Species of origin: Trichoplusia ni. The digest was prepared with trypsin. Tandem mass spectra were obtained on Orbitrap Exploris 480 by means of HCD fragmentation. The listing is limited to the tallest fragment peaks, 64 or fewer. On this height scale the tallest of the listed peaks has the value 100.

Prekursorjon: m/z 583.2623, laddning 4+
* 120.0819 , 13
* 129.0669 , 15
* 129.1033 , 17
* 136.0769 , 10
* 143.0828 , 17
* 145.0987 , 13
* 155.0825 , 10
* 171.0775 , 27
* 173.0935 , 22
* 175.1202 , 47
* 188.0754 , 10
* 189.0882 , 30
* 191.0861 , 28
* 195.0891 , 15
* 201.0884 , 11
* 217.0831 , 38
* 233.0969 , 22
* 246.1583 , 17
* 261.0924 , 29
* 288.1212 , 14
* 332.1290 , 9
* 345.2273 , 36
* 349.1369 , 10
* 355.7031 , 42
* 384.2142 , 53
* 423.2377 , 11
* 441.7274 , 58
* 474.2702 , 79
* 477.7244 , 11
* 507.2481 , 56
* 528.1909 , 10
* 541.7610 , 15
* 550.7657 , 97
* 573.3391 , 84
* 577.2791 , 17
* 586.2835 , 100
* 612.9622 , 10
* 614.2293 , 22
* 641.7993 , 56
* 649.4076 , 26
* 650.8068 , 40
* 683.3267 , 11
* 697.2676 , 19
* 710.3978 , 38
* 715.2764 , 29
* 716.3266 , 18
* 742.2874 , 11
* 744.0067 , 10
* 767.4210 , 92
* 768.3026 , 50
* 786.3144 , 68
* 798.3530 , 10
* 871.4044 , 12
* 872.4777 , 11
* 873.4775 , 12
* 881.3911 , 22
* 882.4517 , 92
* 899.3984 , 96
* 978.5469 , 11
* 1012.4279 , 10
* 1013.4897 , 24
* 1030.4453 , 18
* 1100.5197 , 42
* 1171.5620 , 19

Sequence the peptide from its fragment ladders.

With a charge of 4+, the precursor at m/z 583.2623 amounts to 2329.020 Da as a neutral molecule.

y series from the C-terminal end, starting value H2O + H+ (19.018):
y1 175.1202: +156.1024 = R
y2 246.1583: +71.0381 = A
y3 345.2273: +99.0690 = V
y4 474.2702: +129.0429 = E
y5 573.3391: +99.0689 = V
y6 710.3978: +137.0587 = H
y7 767.4210: +57.0232 = G
y8 882.4517: +115.0307 = D
y9 1013.4897: +131.0380 = M
y10 1100.5197: +87.0300 = S
y11 1171.5620: +71.0423 = A
Remainder from the last y ion to MH+: 1158.47 = an open gap

b series (read from the N-terminus; start 1.007, a proton):
b2 217.0831: +216.0758 = tentatively D + T, or E + S, order unknown
b 614.2293: +397.1462 = an open gap
b 715.2764: +101.0471 = T
b 786.3144: +71.0380 = A
b 899.3984: +113.0840 = L/I
b 1030.4453: +131.0469 = M

Across the two ladders, b 1030.4453 to the complement of y 1171.5620: 129.03 = E

Together the steps give (216.0758 Da)(397.1462 Da)TALMEASMDGHVEVAR, with each open stretch written as its mass. I and L are not distinguished.

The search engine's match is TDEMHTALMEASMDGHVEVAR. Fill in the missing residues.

The gap of 216.0758 is TD, calculated 216.075.
The gap of 397.1462 is EMH, calculated 397.142.
Its calculated mass is 2329.014 Da, and the precursor gives 2329.020.

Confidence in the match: very strong
What each peak is: 145.0987 internal TA-CO | 155.0825 internal TA-H2O | 173.0935 internal TA | 175.1202 y1 | 189.0882 a2 | 195.0891 internal GH | 201.0884 internal EA | 217.0831 b2 | 233.0969 internal EM-CO | 246.1583 y2 | 261.0924 internal EM | 288.1212 internal EAS | 332.1290 internal MEA | 345.2273 y3 | 349.1369 b6-H2O²⁺ | 355.7031 y6²⁺ | 384.2142 y7²⁺ | 423.2377 internal HTAL | 441.7274 y8²⁺ | 474.2702 y4 | 507.2481 y9²⁺ | 541.7610 y10-H2O²⁺ | 550.7657 y10²⁺ | 573.3391 y5 | 577.2791 y11-H2O²⁺ | 586.2835 y11²⁺ | 614.2293 b5 | 641.7993 y12-H2O²⁺ | 650.8068 y12²⁺ | 697.2676 b6-H2O | 710.3978 y6 | 715.2764 b6 | 716.3266 y13²⁺ | 767.4210 y7 | 768.3026 b7-H2O | 786.3144 b7 | 871.4044 a8 | 881.3911 b8-H2O | 882.4517 y8 | 899.3984 b8 | 1012.4279 b9-H2O | 1013.4897 y9 | 1030.4453 b9 | 1100.5197 y10 | 1171.5620 y11